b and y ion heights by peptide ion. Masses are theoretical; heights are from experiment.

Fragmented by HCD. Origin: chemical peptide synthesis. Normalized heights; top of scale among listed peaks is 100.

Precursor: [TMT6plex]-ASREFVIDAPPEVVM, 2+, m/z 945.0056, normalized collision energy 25
Mz:249.13; height:7.7; assignment:y2
Mz:574.32; height:38.5; assignment:b8++
Mz:609.84; height:15.4; assignment:b9++
Mz:658.36; height:23.1; assignment:b10++
Mz:671.34; height:53.9; assignment:y6
Mz:742.38; height:23.1; assignment:y7
Mz:771.41; height:53.9; assignment:b12++
Mz:820.95; height:100.0; assignment:b13++
Mz:870.48; height:69.2; assignment:b14++
Mz:1147.63; height:30.8; assignment:b8
Mz:1218.67; height:15.4; assignment:b9

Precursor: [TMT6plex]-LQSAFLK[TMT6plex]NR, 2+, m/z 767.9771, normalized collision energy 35
Mz:175.12; height:51.0; assignment:y1
Mz:289.16; height:11.0; assignment:y2
Mz:343.25; height:100.0; assignment:b1
Mz:471.31; height:57.0; assignment:b2
Mz:489.31; height:3.0; assignment:y6++
Mz:532.82; height:3.0; assignment:y7++
Mz:558.34; height:28.0; assignment:b3
Mz:596.85; height:8.0; assignment:y8++
Mz:623.90; height:15.0; assignment:b7++
Mz:629.38; height:43.0; assignment:b4
Mz:646.42; height:12.0; assignment:y3
Mz:680.92; height:20.0; assignment:b8++
Mz:776.45; height:36.0; assignment:b5
Mz:889.53; height:27.0; assignment:b6
Mz:906.57; height:21.0; assignment:y5
Mz:977.61; height:17.0; assignment:y6
Mz:1064.64; height:41.0; assignment:y7
Mz:1192.70; height:46.0; assignment:y8
Mz:1246.79; height:5.0; assignment:b7

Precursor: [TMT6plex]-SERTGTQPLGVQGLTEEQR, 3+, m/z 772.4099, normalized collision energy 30
Mz:175.12; height:30.0; assignment:y1
Mz:301.68; height:5.0; assignment:b3++
Mz:303.18; height:77.0; assignment:y2
Mz:317.20; height:3.0; assignment:b1
Mz:352.20; height:5.0; assignment:b4++
Mz:380.71; height:3.0; assignment:b5++
Mz:431.24; height:4.0; assignment:b6++
Mz:432.22; height:23.0; assignment:y3
Mz:446.24; height:6.0; assignment:b2
Mz:480.74; height:5.0; assignment:y8++
Mz:495.26; height:50.0; assignment:b7++
Mz:543.79; height:25.0; assignment:b8++
Mz:561.26; height:7.0; assignment:y4
Mz:600.33; height:54.0; assignment:b9++
Mz:602.35; height:2.0; assignment:b3
Mz:628.84; height:52.0; assignment:b10++
Mz:662.31; height:24.0; assignment:y5
Mz:663.85; height:33.0; assignment:y12++
Mz:678.38; height:64.0; assignment:b11++
Mz:703.39; height:3.0; assignment:b4
Mz:742.41; height:64.0; assignment:b12++
Mz:760.42; height:5.0; assignment:b5
Mz:770.92; height:29.0; assignment:b13++
Mz:775.39; height:11.0; assignment:y6
Mz:827.46; height:49.0; assignment:b14++
Mz:832.42; height:67.0; assignment:y7
Mz:861.46; height:5.0; assignment:b6
Mz:877.98; height:22.0; assignment:b15++
Mz:935.49; height:18.0; assignment:y17++
Mz:942.50; height:46.0; assignment:b16++
Mz:960.47; height:54.0; assignment:y8
Mz:989.52; height:27.0; assignment:b7
Mz:1000.01; height:4.0; assignment:y18++
Mz:1007.03; height:100.0; assignment:b17++
Mz:1059.54; height:15.0; assignment:y9
Mz:1071.06; height:27.0; assignment:b18++
Mz:1116.56; height:70.0; assignment:y10
Mz:1199.66; height:9.0; assignment:b9
Mz:1229.65; height:10.0; assignment:y11
Mz:1256.68; height:7.0; assignment:b10
Mz:1326.70; height:39.0; assignment:y12
Mz:1355.75; height:10.0; assignment:b11

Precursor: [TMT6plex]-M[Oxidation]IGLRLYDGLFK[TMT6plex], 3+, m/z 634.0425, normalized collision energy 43
Mz:262.18; height:2.0; assignment:y2++
Mz:376.28; height:78.0; assignment:y1
Mz:377.21; height:8.0; assignment:b1
Mz:408.75; height:4.0; assignment:b5++
Mz:490.29; height:4.0; assignment:b2
Mz:523.34; height:84.0; assignment:y2
Mz:542.82; height:2.0; assignment:y7++
Mz:547.31; height:8.0; assignment:b3
Mz:604.34; height:5.0; assignment:b8++
Mz:620.87; height:4.0; assignment:y8++
Mz:636.43; height:10.0; assignment:y3
Mz:660.40; height:3.0; assignment:b4
Mz:677.41; height:6.0; assignment:y9++
Mz:693.45; height:100.0; assignment:y4
Mz:705.92; height:10.0; assignment:y10++
Mz:762.46; height:13.0; assignment:y11++
Mz:808.48; height:21.0; assignment:y5
Mz:971.54; height:13.0; assignment:y6
Mz:1084.62; height:7.0; assignment:y7
Mz:1524.84; height:4.0; assignment:b11

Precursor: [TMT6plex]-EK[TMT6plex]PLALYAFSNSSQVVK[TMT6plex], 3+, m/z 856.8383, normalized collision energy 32
Mz:358.74; height:5.0; assignment:b2++
Mz:359.21; height:3.0; assignment:b1
Mz:376.28; height:37.0; assignment:y1
Mz:463.81; height:8.0; assignment:b4++
Mz:475.34; height:50.0; assignment:y2
Mz:499.33; height:32.0; assignment:b5++
Mz:555.87; height:57.0; assignment:b6++
Mz:574.41; height:30.0; assignment:y3
Mz:637.40; height:69.0; assignment:b7++
Mz:672.92; height:100.0; assignment:b8++
Mz:702.47; height:17.0; assignment:y4
Mz:716.47; height:7.0; assignment:b2
Mz:746.45; height:34.0; assignment:b9++
Mz:789.50; height:26.0; assignment:y5
Mz:789.97; height:23.0; assignment:b10++
Mz:846.99; height:17.0; assignment:b11++
Mz:876.54; height:23.0; assignment:y6
Mz:890.51; height:15.0; assignment:b12++
Mz:926.61; height:3.0; assignment:b4
Mz:934.02; height:8.0; assignment:b13++
Mz:990.58; height:16.0; assignment:y7
Mz:997.64; height:7.0; assignment:b5
Mz:998.05; height:10.0; assignment:b14++
Mz:1047.59; height:8.0; assignment:b15++
Mz:1077.61; height:22.0; assignment:y8
Mz:1097.12; height:3.0; assignment:b16++
Mz:1105.65; height:1.0; assignment:y16++
Mz:1110.73; height:10.0; assignment:b6
Mz:1224.68; height:11.0; assignment:y9
Mz:1273.79; height:7.0; assignment:b7
Mz:1295.72; height:8.0; assignment:y10
Mz:1344.83; height:8.0; assignment:b8
Mz:1458.78; height:3.0; assignment:y11
Mz:1491.90; height:4.0; assignment:b9
Mz:1578.93; height:1.0; assignment:b10

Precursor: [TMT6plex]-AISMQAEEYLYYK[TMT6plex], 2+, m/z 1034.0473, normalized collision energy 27
Mz:301.21; height:67.7; assignment:b1
Mz:376.28; height:83.9; assignment:y1
Mz:414.29; height:100.0; assignment:b2
Mz:501.32; height:41.9; assignment:b3
Mz:539.34; height:87.1; assignment:y2
Mz:632.36; height:45.2; assignment:b4
Mz:702.40; height:74.2; assignment:y3
Mz:760.42; height:51.6; assignment:b5
Mz:815.49; height:38.7; assignment:y4
Mz:831.46; height:35.5; assignment:b6
Mz:960.50; height:35.5; assignment:b7
Mz:978.55; height:38.7; assignment:y5
Mz:1089.54; height:38.7; assignment:b8
Mz:1107.59; height:32.3; assignment:y6
Mz:1236.64; height:19.4; assignment:y7
Mz:1252.61; height:22.6; assignment:b9
Mz:1307.67; height:29.0; assignment:y8
Mz:1365.69; height:32.3; assignment:b10
Mz:1528.76; height:22.6; assignment:b11
Mz:1653.80; height:32.3; assignment:y11

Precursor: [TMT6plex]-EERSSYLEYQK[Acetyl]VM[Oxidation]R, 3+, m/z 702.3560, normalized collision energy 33
Mz:175.12; height:59.0; assignment:y1
Mz:296.17; height:3.0; assignment:y4++
Mz:322.15; height:7.0; assignment:y2
Mz:322.68; height:34.0; assignment:b3++
Mz:359.21; height:23.0; assignment:b1
Mz:360.20; height:2.0; assignment:y5++
Mz:366.20; height:9.0; assignment:b4++
Mz:409.71; height:15.0; assignment:b5++
Mz:421.22; height:10.0; assignment:y3
Mz:441.73; height:6.0; assignment:y6++
Mz:488.26; height:10.0; assignment:b2
Mz:491.25; height:21.0; assignment:b6++
Mz:547.79; height:29.0; assignment:b7++
Mz:591.33; height:14.0; assignment:y4
Mz:612.31; height:100.0; assignment:b8++
Mz:693.84; height:33.0; assignment:b9++
Mz:719.39; height:11.0; assignment:y5
Mz:731.39; height:2.0; assignment:b4
Mz:757.87; height:55.0; assignment:b10++
Mz:809.41; height:3.0; assignment:y12++
Mz:842.92; height:75.0; assignment:b11++
Mz:873.93; height:8.0; assignment:y13++
Mz:882.45; height:18.0; assignment:y6
Mz:892.46; height:33.0; assignment:b12++
Mz:965.97; height:6.0; assignment:b13++
Mz:1011.49; height:8.0; assignment:y7
Mz:1094.57; height:5.0; assignment:b7
Mz:1223.61; height:10.0; assignment:b8
Mz:1386.67; height:3.0; assignment:b9
Mz:1514.73; height:5.0; assignment:b10

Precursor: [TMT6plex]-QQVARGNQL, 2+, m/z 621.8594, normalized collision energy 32
Mz:260.16; height:12.0; assignment:y2
Mz:358.23; height:82.0; assignment:b1
Mz:406.75; height:55.0; assignment:b5++
Mz:435.26; height:10.0; assignment:b6++
Mz:486.29; height:41.0; assignment:b2
Mz:492.28; height:34.0; assignment:b7++
Mz:556.31; height:100.0; assignment:b8++
Mz:585.36; height:53.0; assignment:b3
Mz:656.39; height:57.0; assignment:b4
Mz:658.36; height:21.0; assignment:y6
Mz:757.43; height:40.0; assignment:y7
Mz:885.49; height:61.0; assignment:y8

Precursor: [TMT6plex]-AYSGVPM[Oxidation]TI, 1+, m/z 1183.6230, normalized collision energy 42
Mz:132.10; height:2.0; assignment:y1
Mz:233.15; height:6.0; assignment:y2
Mz:301.21; height:73.0; assignment:b1
Mz:380.18; height:2.0; assignment:y3
Mz:464.27; height:46.0; assignment:b2
Mz:477.24; height:2.0; assignment:y4
Mz:551.30; height:67.0; assignment:b3
Mz:608.32; height:100.0; assignment:b4
Mz:707.39; height:13.0; assignment:b5

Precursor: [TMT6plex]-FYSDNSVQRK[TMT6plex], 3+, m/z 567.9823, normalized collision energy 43
Mz:266.69; height:5.0; assignment:y2++
Mz:330.72; height:4.0; assignment:y3++
Mz:376.28; height:100.0; assignment:y1
Mz:377.24; height:62.0; assignment:b1
Mz:380.26; height:7.0; assignment:y4++
Mz:423.77; height:9.0; assignment:y5++
Mz:480.79; height:98.0; assignment:y6++
Mz:532.38; height:4.0; assignment:y2
Mz:538.31; height:4.0; assignment:y7++
Mz:540.30; height:36.0; assignment:b2
Mz:581.82; height:10.0; assignment:y8++
Mz:627.33; height:21.0; assignment:b3
Mz:660.44; height:5.0; assignment:y3
Mz:663.35; height:28.0; assignment:y9++
Mz:742.36; height:89.0; assignment:b4
Mz:846.54; height:3.0; assignment:y5
Mz:856.40; height:30.0; assignment:b5
Mz:943.44; height:23.0; assignment:b6
Mz:960.58; height:6.0; assignment:y6
Mz:1042.50; height:4.0; assignment:b7
Mz:1075.61; height:3.0; assignment:y7
Mz:1162.64; height:8.0; assignment:y8
Mz:1170.56; height:5.0; assignment:b8
Mz:1325.70; height:3.0; assignment:y9

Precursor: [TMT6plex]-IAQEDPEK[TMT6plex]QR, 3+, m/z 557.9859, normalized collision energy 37
Mz:175.12; height:5.0; assignment:y1
Mz:330.72; height:5.0; assignment:y3++
Mz:343.25; height:6.0; assignment:b1
Mz:414.29; height:4.0; assignment:b2
Mz:443.77; height:100.0; assignment:y5++
Mz:501.28; height:2.0; assignment:y6++
Mz:542.35; height:3.0; assignment:b3
Mz:665.35; height:3.0; assignment:y9++
Mz:671.39; height:4.0; assignment:b4
Mz:685.39; height:1.0; assignment:b8++
Mz:749.42; height:2.0; assignment:b9++
Mz:786.42; height:38.0; assignment:b5
Mz:886.53; height:2.0; assignment:y5

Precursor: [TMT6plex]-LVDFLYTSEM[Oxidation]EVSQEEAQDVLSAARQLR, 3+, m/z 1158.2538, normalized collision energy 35
Mz:175.12; height:27.3; assignment:y1
Mz:288.20; height:3.0; assignment:y2
Mz:343.25; height:45.5; assignment:b1
Mz:357.72; height:3.0; assignment:y6++
Mz:401.24; height:6.1; assignment:y7++
Mz:416.26; height:9.1; assignment:y3
Mz:442.32; height:24.2; assignment:b2
Mz:457.78; height:6.1; assignment:y8++
Mz:507.31; height:100.0; assignment:y9++
Mz:557.35; height:78.8; assignment:b3
Mz:564.83; height:6.1; assignment:y10++
Mz:628.86; height:3.0; assignment:y11++
Mz:664.38; height:24.2; assignment:y12++
Mz:704.42; height:33.3; assignment:b4
Mz:728.90; height:18.2; assignment:y13++
Mz:793.42; height:3.0; assignment:y14++
Mz:817.50; height:45.5; assignment:b5
Mz:857.45; height:6.1; assignment:y15++
Mz:900.96; height:6.1; assignment:y16++
Mz:914.55; height:3.0; assignment:y8
Mz:950.50; height:18.2; assignment:y17++
Mz:980.57; height:33.3; assignment:b6
Mz:1013.62; height:18.2; assignment:y9
Mz:1015.02; height:6.1; assignment:y18++
Mz:1081.61; height:18.2; assignment:b7
Mz:1128.65; height:3.0; assignment:y10
Mz:1168.65; height:6.1; assignment:b8
Mz:1297.69; height:21.2; assignment:b9
Mz:1327.74; height:3.0; assignment:y12
Mz:1458.71; height:6.1; assignment:y25++

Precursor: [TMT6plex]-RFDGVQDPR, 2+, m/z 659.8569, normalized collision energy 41
Mz:175.12; height:27.0; assignment:y1
Mz:272.17; height:100.0; assignment:y2
Mz:386.27; height:4.0; assignment:b1
Mz:524.27; height:1.0; assignment:b7++
Mz:648.37; height:13.0; assignment:b3
Mz:932.52; height:3.0; assignment:b6
Mz:1047.54; height:22.0; assignment:b7

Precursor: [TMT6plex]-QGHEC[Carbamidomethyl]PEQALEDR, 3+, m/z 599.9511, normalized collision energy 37
Mz:175.12; height:49.0; assignment:y1
Mz:276.66; height:79.0; assignment:b3++
Mz:290.15; height:27.0; assignment:y2
Mz:341.18; height:79.0; assignment:b4++
Mz:358.23; height:14.0; assignment:b1
Mz:415.25; height:36.0; assignment:b2
Mz:419.19; height:12.0; assignment:y3
Mz:421.19; height:63.0; assignment:b5++
Mz:469.72; height:5.0; assignment:b6++
Mz:479.24; height:15.0; assignment:y8++
Mz:532.27; height:21.0; assignment:y4
Mz:534.24; height:16.0; assignment:b7++
Mz:552.31; height:60.0; assignment:b3
Mz:559.25; height:3.0; assignment:y9++
Mz:598.27; height:13.0; assignment:b8++
Mz:603.31; height:43.0; assignment:y5
Mz:633.79; height:9.0; assignment:b9++
Mz:681.35; height:50.0; assignment:b4
Mz:731.37; height:46.0; assignment:y6
Mz:812.37; height:1.0; assignment:b12++
Mz:841.38; height:24.0; assignment:b5
Mz:860.41; height:29.0; assignment:y7
Mz:957.46; height:100.0; assignment:y8
Mz:1067.48; height:3.0; assignment:b7
Mz:1117.49; height:18.0; assignment:y9
Mz:1246.54; height:5.0; assignment:y10